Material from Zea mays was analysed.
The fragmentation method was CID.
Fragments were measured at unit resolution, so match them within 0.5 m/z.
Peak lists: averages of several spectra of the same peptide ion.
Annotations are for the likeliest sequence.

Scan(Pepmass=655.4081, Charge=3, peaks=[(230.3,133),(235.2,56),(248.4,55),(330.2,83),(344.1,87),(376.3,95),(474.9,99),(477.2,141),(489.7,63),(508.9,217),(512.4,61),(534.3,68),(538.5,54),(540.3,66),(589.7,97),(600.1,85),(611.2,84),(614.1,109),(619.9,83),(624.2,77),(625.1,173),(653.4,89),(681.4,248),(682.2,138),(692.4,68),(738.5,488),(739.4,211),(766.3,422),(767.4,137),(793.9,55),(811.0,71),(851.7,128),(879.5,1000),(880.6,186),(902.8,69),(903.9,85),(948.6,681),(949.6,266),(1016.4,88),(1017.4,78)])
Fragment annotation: 376.3 is y1; 477.2 is y2; 624.2 is y3; 681.4 is y4; 738.5 is y5; 948.6 is y7; 474.9 is y7²⁺; 600.1 is y9²⁺; 811.0 is y13²⁺; 344.1 is b1; 540.3 is b3; 653.4 is b4; 766.3 is b5; 879.5 is b6; 614.1 is b9²⁺; 534.3 is y8-H2O²⁺; 512.4 is a3; 508.9 is b7²⁺ or y12³⁺; 739.4 is y5 M+1; 767.4 is b5 M+1; 880.6 is b6 M+1; 949.6 is y7 M+1
Candidates, best first:
* [+229.1629]-NPVLLLHPLGGFTK[+229.1629]	secure, 99%
Molecular formula: C88[13C]8H156N20[15N]2O21 | Calculated mass: 1963.2024 Da | Intensity explained: 76% | Bond coverage: 11 of 13